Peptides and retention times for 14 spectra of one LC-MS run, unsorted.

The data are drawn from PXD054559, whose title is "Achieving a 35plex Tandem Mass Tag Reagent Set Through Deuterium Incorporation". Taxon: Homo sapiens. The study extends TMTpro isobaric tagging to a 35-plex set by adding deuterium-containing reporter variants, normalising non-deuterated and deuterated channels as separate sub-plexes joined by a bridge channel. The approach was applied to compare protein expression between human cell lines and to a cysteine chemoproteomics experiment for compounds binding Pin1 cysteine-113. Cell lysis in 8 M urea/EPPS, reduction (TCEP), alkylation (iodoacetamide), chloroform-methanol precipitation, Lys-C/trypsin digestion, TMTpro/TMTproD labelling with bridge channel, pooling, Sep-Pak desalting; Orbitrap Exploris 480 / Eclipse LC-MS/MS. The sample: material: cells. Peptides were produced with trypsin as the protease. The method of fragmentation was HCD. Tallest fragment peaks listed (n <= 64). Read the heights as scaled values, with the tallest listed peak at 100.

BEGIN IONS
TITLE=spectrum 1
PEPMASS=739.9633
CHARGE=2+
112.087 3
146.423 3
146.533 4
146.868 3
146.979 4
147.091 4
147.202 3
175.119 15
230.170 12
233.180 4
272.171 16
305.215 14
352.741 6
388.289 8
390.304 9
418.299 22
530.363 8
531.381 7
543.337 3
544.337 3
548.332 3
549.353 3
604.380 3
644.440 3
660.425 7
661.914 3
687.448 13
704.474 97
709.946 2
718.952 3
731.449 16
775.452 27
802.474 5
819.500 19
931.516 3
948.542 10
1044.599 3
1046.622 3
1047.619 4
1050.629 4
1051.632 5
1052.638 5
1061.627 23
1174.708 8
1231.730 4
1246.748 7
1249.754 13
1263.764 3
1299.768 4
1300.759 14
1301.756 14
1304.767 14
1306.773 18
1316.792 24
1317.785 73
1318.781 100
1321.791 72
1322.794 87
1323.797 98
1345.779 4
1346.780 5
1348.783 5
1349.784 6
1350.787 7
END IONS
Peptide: (+304.21)-LIEDK(+304.21)PR 0.99
Assignments:
- 175.119: y1
- 272.171: y2
- 704.474: y3
- 819.500: y4
- 948.542: y5
- 1061.627: y6
- 418.299: b1
- 531.381: b2
- 660.425: b3
- 775.452: b4
- 604.380: b5(2+)
- 687.448: y3-17
- 802.474: y4-17
- 931.516: y5-17
- 1044.599: y6-17
- 390.304: a1
- 731.449: precursor-17(2+)
- 112.087: immonium R-17
- 305.215: whole tag
RT (min): 25.4

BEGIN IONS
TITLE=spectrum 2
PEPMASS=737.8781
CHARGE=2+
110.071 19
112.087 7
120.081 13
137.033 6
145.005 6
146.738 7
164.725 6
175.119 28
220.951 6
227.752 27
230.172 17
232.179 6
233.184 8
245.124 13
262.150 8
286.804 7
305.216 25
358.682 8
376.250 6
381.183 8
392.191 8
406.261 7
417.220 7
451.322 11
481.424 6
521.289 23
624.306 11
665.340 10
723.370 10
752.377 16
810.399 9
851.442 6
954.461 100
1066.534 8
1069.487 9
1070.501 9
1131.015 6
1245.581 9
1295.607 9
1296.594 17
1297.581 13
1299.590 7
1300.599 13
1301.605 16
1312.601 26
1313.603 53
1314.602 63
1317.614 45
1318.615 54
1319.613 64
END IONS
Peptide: (+304.21)-TDGSSVGGTFSR 0.99
Assignments:
- 175.119: y1
- 262.150: y2
- 624.306: y6
- 723.370: y7
- 810.399: y8
- 954.461: y10
- 1069.487: y11
- 406.261: b1
- 521.289: b2
- 665.340: b4
- 752.377: b5
- 851.442: b6
- 1066.534: b9
- 245.124: y2-17
- 392.191: y3-17
- 112.087: immonium R-17
- 120.081: immonium F
- 305.216: whole tag
RT (min): 17.2

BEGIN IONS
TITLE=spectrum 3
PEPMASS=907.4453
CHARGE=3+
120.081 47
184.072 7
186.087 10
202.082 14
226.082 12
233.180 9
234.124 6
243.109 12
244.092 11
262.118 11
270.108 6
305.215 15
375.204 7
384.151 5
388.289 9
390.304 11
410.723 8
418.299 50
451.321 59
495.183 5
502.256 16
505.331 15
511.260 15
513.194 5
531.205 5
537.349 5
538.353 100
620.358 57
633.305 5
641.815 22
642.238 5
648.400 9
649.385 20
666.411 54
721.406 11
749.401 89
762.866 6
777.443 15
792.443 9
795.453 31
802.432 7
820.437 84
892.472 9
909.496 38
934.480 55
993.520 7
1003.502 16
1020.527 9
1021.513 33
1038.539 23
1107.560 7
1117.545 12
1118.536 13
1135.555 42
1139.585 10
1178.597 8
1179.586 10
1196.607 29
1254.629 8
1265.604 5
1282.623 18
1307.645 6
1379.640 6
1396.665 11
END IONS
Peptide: (+304.21)-ISDEANSNFNQGTENEQSK(+304.21) 0.99
Assignments:
- 451.321: y1
- 538.353: y2
- 666.411: y3
- 795.453: y4
- 909.496: y5
- 1038.539: y6
- 1139.585: y7
- 1196.607: y8
- 418.299: b1
- 505.331: b2
- 620.358: b3
- 749.401: b4
- 820.437: b5
- 934.480: b6
- 1021.513: b7
- 1135.555: b8
- 1282.623: b9
- 1396.665: b10
- 648.400: y3-18
- 649.385: y3-17
- 777.443: y4-18
- 892.472: y5-17
- 1020.527: y6-18
- 511.260: y6-17(2+)
- 1178.597: y8-18
- 1179.586: y8-17
- 1307.645: y9-17
- 802.432: b5-18
- 1003.502: b7-18
- 1117.545: b8-18
- 1118.536: b8-17
- 1265.604: b9-17
- 1379.640: b10-17
- 390.304: a1
- 721.406: a4
- 792.443: a5
- 993.520: a7
- 1107.560: a8
- 1254.629: a9
- 184.072: NS-18 internal
- 186.087: AN internal
- 202.082: NS internal
- 226.082: EN-18 internal
- 234.124: NF-28 internal
- 243.109: NQ internal
- 244.092: EN internal
- 262.118: NF internal
- 120.081: immonium F
- 305.215: whole tag
RT (min): 28.8

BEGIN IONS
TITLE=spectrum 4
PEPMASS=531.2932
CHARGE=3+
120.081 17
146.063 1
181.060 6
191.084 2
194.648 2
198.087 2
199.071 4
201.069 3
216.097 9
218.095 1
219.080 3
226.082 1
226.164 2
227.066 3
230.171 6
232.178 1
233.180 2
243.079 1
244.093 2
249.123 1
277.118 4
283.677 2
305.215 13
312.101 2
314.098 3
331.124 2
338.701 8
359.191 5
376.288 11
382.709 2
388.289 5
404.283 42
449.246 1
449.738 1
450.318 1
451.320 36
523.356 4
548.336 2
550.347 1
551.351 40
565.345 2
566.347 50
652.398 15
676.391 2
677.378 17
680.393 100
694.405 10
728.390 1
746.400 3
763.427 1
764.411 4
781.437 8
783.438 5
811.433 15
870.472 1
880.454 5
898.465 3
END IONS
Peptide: (+304.21)-VFEMSQDK(+304.21) 0.99
Assignments:
- 451.320: y1
- 226.164: y1(2+)
- 566.347: y2
- 283.677: y2(2+)
- 694.405: y3
- 781.437: y4
- 404.283: b1
- 551.351: b2
- 680.393: b3
- 811.433: b4
- 898.465: b5
- 548.336: y2-18
- 676.391: y3-18
- 677.378: y3-17
- 338.701: y3-18(2+)
- 763.427: y4-18
- 764.411: y4-17
- 382.709: y4-17(2+)
- 880.454: b5-18
- 376.288: a1
- 523.356: a2
- 652.398: a3
- 783.438: a4
- 870.472: a5
- 191.084: MS-28 internal
- 198.087: SQ-18 internal
- 201.069: MS-18 internal
- 216.097: SQ internal
- 219.080: MS internal
- 244.093: QD internal
- 249.123: FE-28 internal
- 277.118: FE internal
- 331.124: SQD internal
- 120.081: immonium F
- 305.215: whole tag
RT (min): 46.5

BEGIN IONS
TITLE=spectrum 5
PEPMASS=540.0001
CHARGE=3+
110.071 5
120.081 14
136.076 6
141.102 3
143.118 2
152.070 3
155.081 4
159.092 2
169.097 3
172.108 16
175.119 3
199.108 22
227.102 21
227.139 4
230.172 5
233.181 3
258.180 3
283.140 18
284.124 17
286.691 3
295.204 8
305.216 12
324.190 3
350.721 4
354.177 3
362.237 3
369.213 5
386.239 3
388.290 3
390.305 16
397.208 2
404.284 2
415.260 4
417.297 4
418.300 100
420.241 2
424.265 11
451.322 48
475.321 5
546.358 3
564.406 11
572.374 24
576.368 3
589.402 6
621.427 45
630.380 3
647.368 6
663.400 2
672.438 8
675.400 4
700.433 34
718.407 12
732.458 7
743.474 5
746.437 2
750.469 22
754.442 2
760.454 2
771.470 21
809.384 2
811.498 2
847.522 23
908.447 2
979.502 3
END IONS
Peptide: (+304.21)-LPGQAPEGLK(+304.21) 0.99
Assignments:
- 451.322: y1
- 564.406: y2
- 621.427: y3
- 750.469: y4
- 847.522: y5
- 424.265: y5(2+)
- 418.300: b1
- 572.374: b3
- 700.433: b4
- 771.470: b5
- 732.458: y4-18
- 415.260: y5-18(2+)
- 754.442: b5-17
- 390.305: a1
- 672.438: a4
- 743.474: a5
- 141.102: AP-28 internal
- 155.081: PG internal
- 169.097: AP internal
- 199.108: PE-28 internal
- 227.102: PE internal
- 283.140: PGQ internal
- 284.124: PEG internal
- 354.177: PGQA internal
- 397.208: PEGL internal
- 305.216: whole tag
RT (min): 45.9

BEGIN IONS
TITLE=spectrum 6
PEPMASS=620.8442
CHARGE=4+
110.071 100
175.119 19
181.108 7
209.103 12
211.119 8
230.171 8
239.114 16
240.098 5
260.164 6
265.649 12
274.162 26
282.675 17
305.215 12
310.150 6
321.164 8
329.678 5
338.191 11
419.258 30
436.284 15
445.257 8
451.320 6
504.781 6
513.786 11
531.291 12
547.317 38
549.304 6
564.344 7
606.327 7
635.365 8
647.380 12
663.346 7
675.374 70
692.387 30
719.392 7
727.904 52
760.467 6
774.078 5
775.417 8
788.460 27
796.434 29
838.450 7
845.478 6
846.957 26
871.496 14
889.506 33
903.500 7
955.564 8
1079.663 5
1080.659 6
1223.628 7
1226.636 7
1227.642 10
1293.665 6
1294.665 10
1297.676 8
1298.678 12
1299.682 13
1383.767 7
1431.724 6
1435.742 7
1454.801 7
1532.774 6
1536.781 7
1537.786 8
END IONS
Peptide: (+304.21)-NQQITHANNTVSNFK(+304.21)R 0.99
Assignments:
- 175.119: y1
- 955.564: y5
- 635.365: y8(2+)
- 1383.767: y9
- 692.387: y9(2+)
- 1454.801: y10
- 727.904: y10(2+)
- 796.434: y11(2+)
- 531.291: y11(3+)
- 846.957: y12(2+)
- 903.500: y13(2+)
- 419.258: b1
- 547.317: b2
- 675.374: b3
- 788.460: b4
- 889.506: b5
- 513.786: b6(2+)
- 549.304: b7(2+)
- 606.327: b8(2+)
- 663.346: b9(2+)
- 719.392: y10-17(2+)
- 838.450: y12-17(2+)
- 871.496: b5-18
- 504.781: b6-18(2+)
- 647.380: a3
- 760.467: a4
- 181.108: HA-28 internal
- 209.103: HA internal
- 211.119: TH-28 internal
- 239.114: TH internal
- 310.150: THA internal
- 110.071: immonium H
- 305.215: whole tag
RT (min): 22.1

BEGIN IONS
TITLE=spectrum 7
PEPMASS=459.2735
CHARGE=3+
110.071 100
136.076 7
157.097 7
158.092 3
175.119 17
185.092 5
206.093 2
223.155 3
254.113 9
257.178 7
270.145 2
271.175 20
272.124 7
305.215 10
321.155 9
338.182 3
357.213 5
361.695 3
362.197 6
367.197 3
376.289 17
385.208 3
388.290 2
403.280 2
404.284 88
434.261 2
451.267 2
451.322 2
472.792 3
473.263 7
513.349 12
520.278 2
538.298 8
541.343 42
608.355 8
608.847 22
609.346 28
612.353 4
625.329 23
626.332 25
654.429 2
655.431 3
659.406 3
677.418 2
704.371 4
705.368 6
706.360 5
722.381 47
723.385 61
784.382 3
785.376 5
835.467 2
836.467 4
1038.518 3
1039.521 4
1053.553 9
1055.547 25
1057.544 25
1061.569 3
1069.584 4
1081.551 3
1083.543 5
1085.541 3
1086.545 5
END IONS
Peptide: (+304.21)-VHLPSSIYR 0.99
Assignments:
- 175.119: y1
- 338.182: y2
- 451.267: y3
- 538.298: y4
- 625.329: y5
- 722.381: y6
- 361.695: y6(2+)
- 835.467: y7
- 404.284: b1
- 541.343: b2
- 271.175: b2(2+)
- 654.429: b3
- 158.092: y1-17
- 321.155: y2-17
- 704.371: y6-18
- 376.289: a1
- 513.349: a2
- 157.097: PS-28 internal
- 185.092: PS internal
- 254.113: PSS-18 internal
- 272.124: PSS internal
- 385.208: LPSS internal
- 110.071: immonium H
- 136.076: immonium Y
- 305.215: whole tag
RT (min): 37.4

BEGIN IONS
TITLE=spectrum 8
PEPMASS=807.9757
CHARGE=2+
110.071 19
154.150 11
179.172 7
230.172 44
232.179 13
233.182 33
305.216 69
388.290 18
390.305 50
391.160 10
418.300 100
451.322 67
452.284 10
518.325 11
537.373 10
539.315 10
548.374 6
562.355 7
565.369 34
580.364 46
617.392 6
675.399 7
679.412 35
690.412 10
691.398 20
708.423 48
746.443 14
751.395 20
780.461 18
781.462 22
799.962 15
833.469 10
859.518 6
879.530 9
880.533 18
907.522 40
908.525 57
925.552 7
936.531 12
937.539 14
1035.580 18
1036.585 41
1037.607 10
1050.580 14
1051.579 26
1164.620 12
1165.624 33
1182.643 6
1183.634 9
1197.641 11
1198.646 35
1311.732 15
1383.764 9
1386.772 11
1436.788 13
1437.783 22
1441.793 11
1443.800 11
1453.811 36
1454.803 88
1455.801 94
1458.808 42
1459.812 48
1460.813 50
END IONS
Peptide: (+304.21)-LFNEVQEK(+304.21) 0.99
Assignments:
- 451.322: y1
- 580.364: y2
- 708.423: y3
- 936.531: y5
- 1050.580: y6
- 1197.641: y7
- 418.300: b1
- 565.369: b2
- 679.412: b3
- 907.522: b5
- 1035.580: b6
- 1164.620: b7
- 562.355: y2-18
- 690.412: y3-18
- 691.398: y3-17
- 390.305: a1
- 537.373: a2
- 879.530: a5
- 391.160: FNE internal
- 305.216: whole tag
- 937.539: y5+i
RT (min): 52.7

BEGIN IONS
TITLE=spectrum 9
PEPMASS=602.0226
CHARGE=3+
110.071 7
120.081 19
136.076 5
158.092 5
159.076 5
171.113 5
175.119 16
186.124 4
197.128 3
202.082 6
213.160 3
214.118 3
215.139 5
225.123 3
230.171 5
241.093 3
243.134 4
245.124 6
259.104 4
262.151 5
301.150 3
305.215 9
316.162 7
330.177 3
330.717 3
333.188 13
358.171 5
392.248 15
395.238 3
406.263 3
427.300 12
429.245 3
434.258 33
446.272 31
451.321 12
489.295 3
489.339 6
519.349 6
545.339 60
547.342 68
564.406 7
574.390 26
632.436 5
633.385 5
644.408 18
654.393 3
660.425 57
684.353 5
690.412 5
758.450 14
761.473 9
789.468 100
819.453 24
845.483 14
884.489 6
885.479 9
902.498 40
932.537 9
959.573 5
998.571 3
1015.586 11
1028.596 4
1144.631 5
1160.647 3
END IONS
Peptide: (+304.21)-ELLELGSNVVIASR 0.99
Assignments:
- 175.119: y1
- 262.151: y2
- 333.188: y3
- 446.272: y4
- 545.339: y5
- 644.408: y6
- 758.450: y7
- 845.483: y8
- 902.498: y9
- 1015.586: y10
- 1144.631: y11
- 434.258: b1
- 547.342: b2
- 660.425: b3
- 789.468: b4
- 959.573: b6
- 1160.647: b8
- 158.092: y1-17
- 245.124: y2-17
- 316.162: y3-17
- 429.245: y4-17
- 884.489: y9-18
- 885.479: y9-17
- 998.571: y10-17
- 1028.596: b7-18
- 406.263: a1
- 519.349: a2
- 632.436: a3
- 761.473: a4
- 159.076: AS internal
- 171.113: LG internal
- 186.124: NV-28 internal
- 202.082: SN internal
- 213.160: VI internal
- 214.118: NV internal
- 215.139: LE-28 internal
- 225.123: LE-18 internal
- 241.093: GSN-18 internal
- 243.134: LE internal
- 259.104: GSN internal
- 301.150: SNV internal
- 358.171: GSNV internal
- 305.215: whole tag
RT (min): 82.0

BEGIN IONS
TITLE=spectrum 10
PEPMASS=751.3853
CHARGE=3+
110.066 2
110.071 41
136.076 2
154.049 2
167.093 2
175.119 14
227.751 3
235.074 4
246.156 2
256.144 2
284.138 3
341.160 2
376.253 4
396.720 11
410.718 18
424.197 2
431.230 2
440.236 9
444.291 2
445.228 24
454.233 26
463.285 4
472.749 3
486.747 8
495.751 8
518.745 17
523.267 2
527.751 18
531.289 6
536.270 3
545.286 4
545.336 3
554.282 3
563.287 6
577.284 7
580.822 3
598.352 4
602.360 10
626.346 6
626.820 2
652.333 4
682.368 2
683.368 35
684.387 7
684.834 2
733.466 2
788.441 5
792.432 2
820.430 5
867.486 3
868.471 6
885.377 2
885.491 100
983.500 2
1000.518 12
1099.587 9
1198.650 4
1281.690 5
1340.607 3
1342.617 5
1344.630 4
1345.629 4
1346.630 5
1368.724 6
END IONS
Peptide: (+304.21)-ASYGHSM(+15.99)VVDPWGTVVAR 0.99
Assignments:
- 175.119: y1
- 246.156: y2
- 444.291: y4
- 545.336: y5
- 602.360: y6
- 788.441: y7
- 885.491: y8
- 1000.518: y9
- 1099.587: y10
- 1198.650: y11
- 376.253: b1
- 463.285: b2
- 626.346: b3
- 683.368: b4
- 820.430: b5
- 410.718: b5(2+)
- 454.233: b6(2+)
- 527.751: b7(2+)
- 577.284: b8(2+)
- 626.820: b9(2+)
- 867.486: y8-18
- 868.471: y8-17
- 983.500: y9-17
- 1281.690: y12-64
- 1368.724: y13-64
- 445.228: b6-18(2+)
- 518.745: b7-18(2+)
- 598.352: a3
- 792.432: a5
- 235.074: SM(+15.99) internal
- 256.144: PW-28 internal
- 284.138: PW internal
- 341.160: PWG internal
- 110.071: immonium H
- 136.076: immonium Y
RT (min): 50.0

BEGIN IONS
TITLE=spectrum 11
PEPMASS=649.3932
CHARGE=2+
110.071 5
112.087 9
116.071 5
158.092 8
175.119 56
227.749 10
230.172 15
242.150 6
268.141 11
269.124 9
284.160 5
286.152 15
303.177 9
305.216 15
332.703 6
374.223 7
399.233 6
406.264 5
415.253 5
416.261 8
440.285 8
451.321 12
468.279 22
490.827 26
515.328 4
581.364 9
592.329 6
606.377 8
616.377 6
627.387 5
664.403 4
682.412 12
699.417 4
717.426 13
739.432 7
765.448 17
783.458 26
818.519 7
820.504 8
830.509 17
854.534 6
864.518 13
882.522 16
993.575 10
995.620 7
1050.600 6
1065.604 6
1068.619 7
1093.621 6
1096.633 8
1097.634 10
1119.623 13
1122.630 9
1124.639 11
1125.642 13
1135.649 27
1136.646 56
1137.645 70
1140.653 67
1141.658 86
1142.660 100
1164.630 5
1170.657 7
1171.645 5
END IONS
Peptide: (+304.21)-YITTVIQR 0.99
Assignments:
- 175.119: y1
- 303.177: y2
- 416.261: y3
- 515.328: y4
- 616.377: y5
- 717.426: y6
- 830.509: y7
- 468.279: b1
- 581.364: b2
- 682.412: b3
- 783.458: b4
- 882.522: b5
- 995.620: b6
- 158.092: y1-17
- 286.152: y2-17
- 399.233: y3-17
- 699.417: y6-18
- 664.403: b3-18
- 765.448: b4-18
- 864.518: b5-18
- 440.285: a1
- 854.534: a5
- 415.253: ITTV internal
- 112.087: immonium R-17
- 305.216: whole tag
RT (min): 43.5

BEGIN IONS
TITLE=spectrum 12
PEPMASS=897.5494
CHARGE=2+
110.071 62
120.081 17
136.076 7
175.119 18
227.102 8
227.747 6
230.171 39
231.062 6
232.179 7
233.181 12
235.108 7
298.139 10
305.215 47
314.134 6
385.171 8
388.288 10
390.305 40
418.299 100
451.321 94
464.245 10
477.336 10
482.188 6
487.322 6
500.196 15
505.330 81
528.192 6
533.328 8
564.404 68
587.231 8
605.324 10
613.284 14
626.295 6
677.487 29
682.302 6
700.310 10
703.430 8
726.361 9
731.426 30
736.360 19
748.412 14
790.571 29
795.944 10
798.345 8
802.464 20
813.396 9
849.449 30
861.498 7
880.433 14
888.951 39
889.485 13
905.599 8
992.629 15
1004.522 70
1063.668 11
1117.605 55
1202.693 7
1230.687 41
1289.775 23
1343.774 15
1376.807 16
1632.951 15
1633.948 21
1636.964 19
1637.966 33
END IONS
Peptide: (+304.21)-LSPEASDLIIK(+304.21) 0.99
Assignments:
- 451.321: y1
- 564.404: y2
- 677.487: y3
- 790.571: y4
- 905.599: y5
- 992.629: y6
- 1063.668: y7
- 1289.775: y9
- 1376.807: y10
- 418.299: b1
- 505.330: b2
- 731.426: b4
- 802.464: b5
- 1004.522: b7
- 1117.605: b8
- 1230.687: b9
- 1343.774: b10
- 487.322: b2-18
- 390.305: a1
- 477.336: a2
- 703.430: a4
- 1202.693: a9
- 227.102: PE internal
- 298.139: PEA internal
- 314.134: SPE internal
- 385.171: SPEA internal
- 500.196: PEASD internal
- 613.284: PEASDL internal
- 305.215: whole tag
RT (min): 71.2

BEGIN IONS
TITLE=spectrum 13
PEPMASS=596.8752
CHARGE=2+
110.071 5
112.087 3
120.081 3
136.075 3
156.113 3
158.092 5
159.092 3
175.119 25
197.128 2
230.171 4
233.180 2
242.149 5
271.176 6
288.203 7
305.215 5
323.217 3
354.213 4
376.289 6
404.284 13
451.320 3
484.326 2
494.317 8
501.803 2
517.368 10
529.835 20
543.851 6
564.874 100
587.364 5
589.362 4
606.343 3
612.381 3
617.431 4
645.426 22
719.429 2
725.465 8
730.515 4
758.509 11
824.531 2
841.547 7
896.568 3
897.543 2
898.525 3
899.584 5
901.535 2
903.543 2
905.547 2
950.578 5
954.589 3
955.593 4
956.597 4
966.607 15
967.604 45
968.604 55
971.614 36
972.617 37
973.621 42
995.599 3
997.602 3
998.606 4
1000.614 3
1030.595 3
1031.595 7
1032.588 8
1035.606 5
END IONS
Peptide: (+304.21)-VLQLM(+15.99)LR 0.99
Assignments:
- 175.119: y1
- 288.203: y2
- 404.284: b1
- 517.368: b2
- 645.426: b3
- 758.509: b4
- 905.547: b5
- 158.092: y1-17
- 271.176: y2-17
- 484.326: y4-64
- 612.381: y5-64
- 725.465: y6-64
- 841.547: b5-64
- 1000.614: b6-18
- 376.289: a1
- 617.431: a3
- 730.515: a4
- 564.874: precursor-64(2+)
- 112.087: immonium R-17
- 305.215: whole tag
RT (min): 58.6

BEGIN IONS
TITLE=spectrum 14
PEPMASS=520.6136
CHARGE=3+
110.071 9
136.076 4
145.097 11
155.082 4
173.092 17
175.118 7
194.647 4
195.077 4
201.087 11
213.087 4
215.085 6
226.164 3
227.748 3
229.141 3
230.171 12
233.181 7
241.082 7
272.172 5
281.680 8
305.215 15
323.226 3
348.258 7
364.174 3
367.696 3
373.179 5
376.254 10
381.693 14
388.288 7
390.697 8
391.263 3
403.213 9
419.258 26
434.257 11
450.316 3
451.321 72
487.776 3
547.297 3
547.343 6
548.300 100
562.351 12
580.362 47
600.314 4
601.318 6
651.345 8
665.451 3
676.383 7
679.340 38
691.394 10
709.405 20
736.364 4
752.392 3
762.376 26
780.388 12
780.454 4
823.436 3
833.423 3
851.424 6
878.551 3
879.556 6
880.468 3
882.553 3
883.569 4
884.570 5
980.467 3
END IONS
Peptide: (+304.21)-NEMTAEEK(+304.21) 0.99
Assignments:
- 451.321: y1
- 226.164: y1(2+)
- 580.362: y2
- 709.405: y3
- 419.258: b1
- 548.300: b2
- 679.340: b3
- 780.388: b4
- 851.424: b5
- 980.467: b6
- 562.351: y2-18
- 281.680: y2-18(2+)
- 691.394: y3-18
- 762.376: b4-18
- 391.263: a1
- 651.345: a3
- 752.392: a4
- 823.436: a5
- 145.097: TA-28 internal
- 155.082: TA-18 internal
- 173.092: TA internal
- 201.087: AE internal
- 305.215: whole tag
RT (min): 17.8